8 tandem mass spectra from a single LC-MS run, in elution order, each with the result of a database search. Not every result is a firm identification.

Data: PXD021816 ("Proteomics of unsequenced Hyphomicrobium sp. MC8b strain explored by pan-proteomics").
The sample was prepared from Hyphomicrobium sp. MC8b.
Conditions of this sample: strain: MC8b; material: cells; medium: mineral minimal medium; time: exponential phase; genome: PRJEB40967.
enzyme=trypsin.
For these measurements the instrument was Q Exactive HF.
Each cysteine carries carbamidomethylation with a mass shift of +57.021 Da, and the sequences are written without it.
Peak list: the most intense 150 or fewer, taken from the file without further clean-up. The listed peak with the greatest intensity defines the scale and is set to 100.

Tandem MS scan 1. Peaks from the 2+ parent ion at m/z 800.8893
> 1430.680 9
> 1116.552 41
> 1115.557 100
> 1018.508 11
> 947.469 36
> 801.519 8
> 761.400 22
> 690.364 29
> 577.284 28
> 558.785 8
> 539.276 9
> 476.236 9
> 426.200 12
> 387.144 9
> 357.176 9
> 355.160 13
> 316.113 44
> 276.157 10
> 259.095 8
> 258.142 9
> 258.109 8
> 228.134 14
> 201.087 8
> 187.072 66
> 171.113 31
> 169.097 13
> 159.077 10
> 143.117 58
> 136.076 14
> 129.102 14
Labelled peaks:
y11 1115.557
internal GE 187.072
a2 143.117
internal GEE 316.113
y11 isotope 1116.552
y9 947.469
b2 171.113
y6 690.364
y5 577.284
y1-H2O 129.102
b3 228.134
internal EPAG 355.160
internal PA 169.097
internal PAGE[+14.0157]G 426.200
y10 1018.508
internal GE-CO 159.077
y2 276.157
y4 476.236
b4 357.176
y2-H2O 258.142
y14 1430.680
internal EE 259.095
internal GE[+14.0157] 201.087
internal GE[+14.0157]G 258.109
Interpretation: AVGEEPAGE[+14.0157]GLTAEEK (toss-up, 45%)

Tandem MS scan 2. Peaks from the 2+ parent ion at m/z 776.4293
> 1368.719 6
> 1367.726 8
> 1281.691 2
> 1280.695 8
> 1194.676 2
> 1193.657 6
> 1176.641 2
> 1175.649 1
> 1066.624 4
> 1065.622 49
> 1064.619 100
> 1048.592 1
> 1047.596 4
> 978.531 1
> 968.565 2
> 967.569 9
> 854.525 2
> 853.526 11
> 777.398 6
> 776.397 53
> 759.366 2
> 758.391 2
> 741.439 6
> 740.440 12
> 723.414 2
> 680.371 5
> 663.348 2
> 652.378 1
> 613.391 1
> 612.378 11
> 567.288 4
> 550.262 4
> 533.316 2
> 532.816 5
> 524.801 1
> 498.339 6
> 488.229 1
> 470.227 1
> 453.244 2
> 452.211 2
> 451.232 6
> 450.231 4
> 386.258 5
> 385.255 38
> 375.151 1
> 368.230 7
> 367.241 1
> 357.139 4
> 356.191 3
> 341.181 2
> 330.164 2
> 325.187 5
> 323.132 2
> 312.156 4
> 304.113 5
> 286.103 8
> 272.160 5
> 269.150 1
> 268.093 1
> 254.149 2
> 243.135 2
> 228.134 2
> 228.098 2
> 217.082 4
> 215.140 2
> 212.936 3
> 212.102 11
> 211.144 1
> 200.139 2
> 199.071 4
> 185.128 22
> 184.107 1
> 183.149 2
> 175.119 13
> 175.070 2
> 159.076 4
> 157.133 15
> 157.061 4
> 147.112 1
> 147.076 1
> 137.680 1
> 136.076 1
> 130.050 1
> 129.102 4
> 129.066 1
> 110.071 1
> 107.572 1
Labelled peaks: none
Interpretation: no reliable match

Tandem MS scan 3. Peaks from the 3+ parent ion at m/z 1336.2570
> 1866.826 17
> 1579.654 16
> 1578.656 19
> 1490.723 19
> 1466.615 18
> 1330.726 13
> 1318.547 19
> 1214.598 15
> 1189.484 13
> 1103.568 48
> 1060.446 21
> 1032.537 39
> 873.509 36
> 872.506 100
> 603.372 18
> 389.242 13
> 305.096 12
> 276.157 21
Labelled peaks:
y8 872.506
y10 1103.568
y9 1032.537
y8 isotope 873.509
y2 276.157
y13 1490.723
y5 603.372
y11-NH3 1214.598
y12 1330.726
y3 389.242
Interpretation: GFASHVSAGM[+15.9949]DEEFLASECVSCGACVQACPTATLIEK with an M+1 precursor (toss-up, 50%) or GFASH[+15.9949]VSAGMDEEFLASECVSCGACVQACPTATLIEK with an M+1 precursor (long shot, 10%)

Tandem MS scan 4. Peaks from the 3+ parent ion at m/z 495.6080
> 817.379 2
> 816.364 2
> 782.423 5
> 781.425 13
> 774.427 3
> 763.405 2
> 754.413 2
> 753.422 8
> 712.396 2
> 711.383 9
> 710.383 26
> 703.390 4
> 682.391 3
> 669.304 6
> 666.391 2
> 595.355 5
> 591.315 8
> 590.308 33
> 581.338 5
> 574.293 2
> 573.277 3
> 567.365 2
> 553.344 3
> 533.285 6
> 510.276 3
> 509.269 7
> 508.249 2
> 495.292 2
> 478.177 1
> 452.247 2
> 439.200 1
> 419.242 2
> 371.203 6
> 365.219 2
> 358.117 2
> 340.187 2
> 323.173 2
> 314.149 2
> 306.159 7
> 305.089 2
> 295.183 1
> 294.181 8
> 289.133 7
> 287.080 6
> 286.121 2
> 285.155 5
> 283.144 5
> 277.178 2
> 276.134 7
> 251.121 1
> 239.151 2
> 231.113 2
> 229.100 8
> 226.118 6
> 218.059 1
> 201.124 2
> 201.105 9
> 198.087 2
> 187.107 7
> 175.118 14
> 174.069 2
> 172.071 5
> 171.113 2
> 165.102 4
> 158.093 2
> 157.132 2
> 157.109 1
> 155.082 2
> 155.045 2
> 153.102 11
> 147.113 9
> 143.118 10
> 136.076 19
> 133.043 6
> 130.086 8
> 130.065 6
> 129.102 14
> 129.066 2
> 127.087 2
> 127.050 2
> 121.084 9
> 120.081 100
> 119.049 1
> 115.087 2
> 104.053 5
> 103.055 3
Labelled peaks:
y5 590.308
b6 710.383
y1 175.118
b7 781.425
b6 isotope 711.383
y5 isotope 591.315
a7 753.422
a2 187.107
y2 306.159
y2-NH3 289.133
y4 533.285
b3 371.203
b4-NH3 2+ 226.118
imm M 104.053
b5 581.338
internal LGN 285.155
b7 isotope 782.423
y6 703.390
y7 774.427
a6 682.391
y5-NH3 573.277
a5 553.344
y3 419.242
y1-NH3 158.093
b7-H2O 763.405
internal PLE 340.187
y1-H2O 157.109
Interpretation: DVRPLEALGNIMR with an M+1 precursor (near certain, 99%)
Chemical formula: C63H110N20O19S
Bonds covered: 9 of 12

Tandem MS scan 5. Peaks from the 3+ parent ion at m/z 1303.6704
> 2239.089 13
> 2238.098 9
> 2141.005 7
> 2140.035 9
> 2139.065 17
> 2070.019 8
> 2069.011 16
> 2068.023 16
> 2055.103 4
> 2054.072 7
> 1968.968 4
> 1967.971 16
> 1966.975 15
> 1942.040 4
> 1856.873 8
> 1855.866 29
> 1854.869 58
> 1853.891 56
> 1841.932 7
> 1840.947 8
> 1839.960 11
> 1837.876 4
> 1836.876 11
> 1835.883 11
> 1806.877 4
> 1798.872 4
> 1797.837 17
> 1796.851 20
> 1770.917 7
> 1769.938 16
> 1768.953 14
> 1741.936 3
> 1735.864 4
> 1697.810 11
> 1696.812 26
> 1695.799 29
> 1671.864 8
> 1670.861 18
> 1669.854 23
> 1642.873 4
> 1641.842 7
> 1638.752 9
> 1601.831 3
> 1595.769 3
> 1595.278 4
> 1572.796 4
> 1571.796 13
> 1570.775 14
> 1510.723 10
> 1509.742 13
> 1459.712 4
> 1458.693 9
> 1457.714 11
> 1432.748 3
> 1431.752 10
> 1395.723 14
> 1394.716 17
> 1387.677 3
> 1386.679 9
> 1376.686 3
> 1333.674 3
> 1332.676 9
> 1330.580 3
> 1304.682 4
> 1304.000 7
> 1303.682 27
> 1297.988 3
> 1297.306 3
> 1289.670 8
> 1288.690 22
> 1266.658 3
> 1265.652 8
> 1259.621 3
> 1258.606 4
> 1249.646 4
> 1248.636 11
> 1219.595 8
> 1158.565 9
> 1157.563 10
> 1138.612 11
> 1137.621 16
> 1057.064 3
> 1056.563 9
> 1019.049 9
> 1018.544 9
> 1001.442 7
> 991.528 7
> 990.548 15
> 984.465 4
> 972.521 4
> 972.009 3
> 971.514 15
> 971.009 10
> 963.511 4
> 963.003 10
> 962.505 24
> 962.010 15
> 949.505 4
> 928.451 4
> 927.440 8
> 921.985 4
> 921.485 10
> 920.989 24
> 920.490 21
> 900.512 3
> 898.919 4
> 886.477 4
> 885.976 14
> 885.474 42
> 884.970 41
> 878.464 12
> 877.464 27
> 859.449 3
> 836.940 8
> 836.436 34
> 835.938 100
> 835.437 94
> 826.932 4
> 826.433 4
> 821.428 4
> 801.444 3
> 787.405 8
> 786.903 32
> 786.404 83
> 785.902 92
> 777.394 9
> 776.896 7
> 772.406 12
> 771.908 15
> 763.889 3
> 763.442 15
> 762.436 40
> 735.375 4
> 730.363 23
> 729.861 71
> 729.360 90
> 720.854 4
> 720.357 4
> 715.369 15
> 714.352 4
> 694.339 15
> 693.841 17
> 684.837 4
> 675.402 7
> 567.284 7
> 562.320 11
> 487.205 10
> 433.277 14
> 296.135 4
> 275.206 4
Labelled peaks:
b16 2+ isotope 835.938
b16 2+ 835.437
b15 2+ 785.902
b14 2+ 729.360
b15 2+ isotope 786.404
b14 2+ isotope 729.861
y17 1853.891
b17 2+ isotope 885.474
b17 2+ 884.970
y7 762.436
b16 2+ 2nd isotope 836.436
b15 2+ 2nd isotope 786.903
y15 1695.799
y8 877.464
y15 isotope 1696.812
b18 2+ isotope 920.989
b19-NH3 2+ 962.505
b16 1669.854
b14 2+ 2nd isotope 730.363
b18 2+ 920.490
y16 1796.851
b16 isotope 1670.861
b13 2+ 693.841
y12 1394.716
y20 2139.065
y19 isotope 2069.011
y19 2068.023
y10 1137.621
y18 isotope 1967.971
b9 971.514
y7 isotope 763.442
y9 990.548
b13 2+ isotope 694.339
y18 1966.975
b19-H2O 2+ 962.010
b17 1768.953
b15 1570.775
b17 2+ 2nd isotope 885.976
y4 433.277
y12 isotope 1395.723
y13 1509.742
y21 isotope 2239.089
y8 isotope 878.464
y17-H2O isotope 1836.876
b18 1839.960
y15 2nd isotope 1697.810
b14 1457.714
y17-H2O 1835.883
y11-NH3 1248.636
y5 562.320
b18 2+ 2nd isotope 921.485
b19-NH3 2+ isotope 963.003
b19 2+ 971.009
b11 1157.563
b13 1386.679
b20-H2O 2+ 1018.544
b20-H2O 2+ isotope 1019.049
b11 isotope 1158.565
b15-NH3 2+ 777.394
y21 2238.098
b16 2nd isotope 1671.864
b15 2+ 3rd isotope 787.405
y11 1265.652
y19 2nd isotope 2070.019
b16 2+ 3rd isotope 836.940
y17 2+ 927.440
y6 675.402
b20 2054.072
b15-H2O 2+ 776.896
b6 567.284
y11-NH3 isotope 1249.646
b16-H2O 2+ 826.433
y2 275.206
b9 isotope 972.521
y16 2+ 898.919
b16-H2O 2+ isotope 826.932
b14-H2O 2+ 720.357
b3 296.135
b12 1258.606
b13-H2O 2+ 684.837
y17-H2O 2nd isotope 1837.876
b7 714.352
b19-NH3 2+ 2nd isotope 963.511
y18 2nd isotope 1968.968
b18 2+ 3rd isotope 921.985
b14-H2O 2+ isotope 720.854
b17 2+ 3rd isotope 886.477
y11 isotope 1266.658
b13 isotope 1387.677
y12-H2O 1376.686
y8-H2O 859.449
precursor-NH3 3+ 1297.306
Interpretation: THGSALFTRGETQALVVATLGTGEDEQFIDSLEGTKK with an M+2 precursor (near certain, 99%)
Chemical formula: C169H272N46O60
Bonds covered: 27 of 36

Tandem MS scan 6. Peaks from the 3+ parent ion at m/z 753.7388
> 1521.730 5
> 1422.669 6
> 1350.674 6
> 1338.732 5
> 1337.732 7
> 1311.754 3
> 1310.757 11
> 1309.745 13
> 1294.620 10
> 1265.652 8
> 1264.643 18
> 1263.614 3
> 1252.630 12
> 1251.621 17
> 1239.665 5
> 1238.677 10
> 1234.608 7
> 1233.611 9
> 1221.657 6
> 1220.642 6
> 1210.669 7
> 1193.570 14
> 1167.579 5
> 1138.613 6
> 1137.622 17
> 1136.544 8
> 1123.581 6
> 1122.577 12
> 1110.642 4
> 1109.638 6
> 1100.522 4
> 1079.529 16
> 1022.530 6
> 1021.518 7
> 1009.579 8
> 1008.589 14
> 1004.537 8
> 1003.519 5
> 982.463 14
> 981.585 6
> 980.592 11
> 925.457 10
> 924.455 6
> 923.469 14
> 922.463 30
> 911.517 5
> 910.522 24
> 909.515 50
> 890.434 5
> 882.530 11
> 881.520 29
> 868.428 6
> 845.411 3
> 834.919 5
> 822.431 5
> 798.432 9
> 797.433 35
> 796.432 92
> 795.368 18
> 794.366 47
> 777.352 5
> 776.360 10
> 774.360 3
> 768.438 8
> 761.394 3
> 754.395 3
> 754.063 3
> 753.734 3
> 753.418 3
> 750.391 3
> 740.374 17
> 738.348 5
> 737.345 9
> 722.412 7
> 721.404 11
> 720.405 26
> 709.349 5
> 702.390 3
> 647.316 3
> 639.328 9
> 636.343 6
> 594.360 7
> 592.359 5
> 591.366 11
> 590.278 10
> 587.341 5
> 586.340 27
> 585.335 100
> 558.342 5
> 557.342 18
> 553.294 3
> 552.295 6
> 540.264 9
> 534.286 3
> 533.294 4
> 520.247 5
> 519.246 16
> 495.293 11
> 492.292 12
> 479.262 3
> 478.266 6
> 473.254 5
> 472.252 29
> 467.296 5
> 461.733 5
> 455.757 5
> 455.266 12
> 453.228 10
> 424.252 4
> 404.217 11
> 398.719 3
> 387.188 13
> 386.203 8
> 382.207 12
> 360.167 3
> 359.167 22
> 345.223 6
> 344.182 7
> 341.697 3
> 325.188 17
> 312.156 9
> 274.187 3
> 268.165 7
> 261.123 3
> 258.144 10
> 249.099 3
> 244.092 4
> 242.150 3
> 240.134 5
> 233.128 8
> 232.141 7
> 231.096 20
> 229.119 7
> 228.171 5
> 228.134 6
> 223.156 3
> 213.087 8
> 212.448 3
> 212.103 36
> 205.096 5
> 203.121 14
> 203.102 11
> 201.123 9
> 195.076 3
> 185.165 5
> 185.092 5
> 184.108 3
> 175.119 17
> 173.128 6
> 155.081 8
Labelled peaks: none
Interpretation: no peptide assigned

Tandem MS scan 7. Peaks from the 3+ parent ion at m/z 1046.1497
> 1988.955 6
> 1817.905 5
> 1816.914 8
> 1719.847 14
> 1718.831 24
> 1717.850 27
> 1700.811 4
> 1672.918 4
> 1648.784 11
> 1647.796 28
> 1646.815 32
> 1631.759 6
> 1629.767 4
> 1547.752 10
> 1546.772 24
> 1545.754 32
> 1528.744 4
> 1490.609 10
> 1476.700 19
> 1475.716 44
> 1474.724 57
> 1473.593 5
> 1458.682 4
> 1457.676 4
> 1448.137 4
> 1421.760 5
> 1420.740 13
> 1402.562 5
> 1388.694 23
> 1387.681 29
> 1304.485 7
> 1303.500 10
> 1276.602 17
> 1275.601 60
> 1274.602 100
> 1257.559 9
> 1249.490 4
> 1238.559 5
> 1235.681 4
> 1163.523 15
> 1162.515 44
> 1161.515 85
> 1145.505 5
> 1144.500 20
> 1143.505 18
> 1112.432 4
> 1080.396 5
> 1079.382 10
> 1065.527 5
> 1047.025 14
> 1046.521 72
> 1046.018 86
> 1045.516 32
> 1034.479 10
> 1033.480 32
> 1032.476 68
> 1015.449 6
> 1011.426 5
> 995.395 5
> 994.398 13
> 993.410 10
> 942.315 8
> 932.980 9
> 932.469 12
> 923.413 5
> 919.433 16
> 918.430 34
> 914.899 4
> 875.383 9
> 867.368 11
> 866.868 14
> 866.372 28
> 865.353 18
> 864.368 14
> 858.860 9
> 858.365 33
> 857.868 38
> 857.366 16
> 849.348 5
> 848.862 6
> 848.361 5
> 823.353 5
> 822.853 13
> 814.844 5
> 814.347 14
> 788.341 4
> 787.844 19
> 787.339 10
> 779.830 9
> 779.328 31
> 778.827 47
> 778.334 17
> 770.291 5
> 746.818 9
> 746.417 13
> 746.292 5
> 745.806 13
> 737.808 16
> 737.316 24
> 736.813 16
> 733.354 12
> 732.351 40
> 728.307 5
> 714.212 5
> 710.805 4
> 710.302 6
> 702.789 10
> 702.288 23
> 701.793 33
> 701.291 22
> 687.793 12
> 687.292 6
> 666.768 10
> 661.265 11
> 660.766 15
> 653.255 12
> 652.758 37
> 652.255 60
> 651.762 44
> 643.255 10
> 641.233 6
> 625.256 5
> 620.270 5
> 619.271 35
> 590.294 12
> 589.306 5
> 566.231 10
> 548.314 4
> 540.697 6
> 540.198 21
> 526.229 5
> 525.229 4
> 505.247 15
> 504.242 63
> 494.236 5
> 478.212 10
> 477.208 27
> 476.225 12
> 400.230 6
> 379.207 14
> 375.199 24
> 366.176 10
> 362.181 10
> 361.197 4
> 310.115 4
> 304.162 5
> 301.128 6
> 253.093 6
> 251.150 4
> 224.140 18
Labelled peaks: none
Interpretation: unassigned

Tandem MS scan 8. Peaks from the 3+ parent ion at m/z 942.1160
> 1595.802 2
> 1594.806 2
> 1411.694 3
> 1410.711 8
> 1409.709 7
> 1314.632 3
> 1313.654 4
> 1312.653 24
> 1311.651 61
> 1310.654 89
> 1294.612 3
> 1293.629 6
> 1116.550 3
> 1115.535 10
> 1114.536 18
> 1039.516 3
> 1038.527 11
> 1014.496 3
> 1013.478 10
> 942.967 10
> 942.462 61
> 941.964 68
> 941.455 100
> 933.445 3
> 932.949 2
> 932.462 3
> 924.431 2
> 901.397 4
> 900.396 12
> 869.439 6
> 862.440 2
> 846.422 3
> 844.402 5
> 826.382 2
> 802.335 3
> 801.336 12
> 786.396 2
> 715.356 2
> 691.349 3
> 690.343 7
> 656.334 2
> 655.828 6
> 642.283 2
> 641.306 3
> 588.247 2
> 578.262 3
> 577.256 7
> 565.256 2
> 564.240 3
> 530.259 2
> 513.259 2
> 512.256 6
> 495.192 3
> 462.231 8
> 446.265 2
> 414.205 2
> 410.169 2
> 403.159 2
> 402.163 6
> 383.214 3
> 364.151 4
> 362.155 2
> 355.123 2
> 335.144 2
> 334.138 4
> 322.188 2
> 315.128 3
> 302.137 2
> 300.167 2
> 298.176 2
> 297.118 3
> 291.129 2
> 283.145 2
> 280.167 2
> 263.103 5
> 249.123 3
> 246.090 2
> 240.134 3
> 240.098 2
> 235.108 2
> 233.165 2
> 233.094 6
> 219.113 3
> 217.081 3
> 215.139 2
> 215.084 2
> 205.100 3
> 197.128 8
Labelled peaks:
y11 1310.654
y11 isotope 1311.651
y11 2nd isotope 1312.653
y9 1114.536
y6 801.336
y7 900.396
y8 1013.478
y9 isotope 1115.535
y12 isotope 1410.711
internal VP 197.128
y12 1409.709
b2 233.094
y11 2+ 655.828
internal SEGQ 402.163
y4 512.256
y11-NH3 1293.629
internal FD 263.103
internal DFA 334.138
y11 3rd isotope 1313.654
y7 isotope 901.397
internal TFD 364.151
internal SE 217.081
a2 205.100
internal EGQ 315.128
internal FA 219.113
internal TF 249.123
y6 isotope 802.335
b4 495.192
y5 641.306
internal EGQ-H2O 297.118
y3 383.214
y14 isotope 1595.802
internal FDF 410.169
y15 2+ 862.440
internal PVT 298.176
y14 1594.806
b2-H2O 215.084
b7 826.382
internal FD-CO 235.108
internal TL 215.139
y11 2+ isotope 656.334
internal PVT-H2O 280.167
internal WSE 403.159
b3-H2O 362.155
y4 isotope 513.259
Interpretation: MTFDFALWSEGQVPVTLVCEEAHR with an M+2 precursor (near certain, 99%)
Chemical formula: C126H188N32O38S2
Bonds covered: 14 of 23